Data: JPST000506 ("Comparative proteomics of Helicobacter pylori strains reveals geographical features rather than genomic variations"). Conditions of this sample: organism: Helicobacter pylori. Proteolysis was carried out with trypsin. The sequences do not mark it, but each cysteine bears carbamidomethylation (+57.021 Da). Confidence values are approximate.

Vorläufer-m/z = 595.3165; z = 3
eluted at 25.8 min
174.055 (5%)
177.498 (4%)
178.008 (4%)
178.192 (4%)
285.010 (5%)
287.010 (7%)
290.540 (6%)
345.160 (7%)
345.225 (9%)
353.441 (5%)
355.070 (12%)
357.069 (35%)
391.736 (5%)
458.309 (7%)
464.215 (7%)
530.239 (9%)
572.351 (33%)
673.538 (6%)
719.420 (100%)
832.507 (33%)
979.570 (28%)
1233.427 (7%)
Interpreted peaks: [(345.23, "y3 +GLR"), (458.31, "y4 +L"), (572.35, "y5 +N"), (719.42, "y6 +F"), (832.51, "y7 +L"), (979.57, "y8 +F"), (345.16, "b3 +VNM"), (530.24, "b5 +AN")]
Peptide call: VNMANFQFLFNLGLR (60%) or MNVANFQFLFNLGLR (40%)
Another sequence also explains some of the peaks.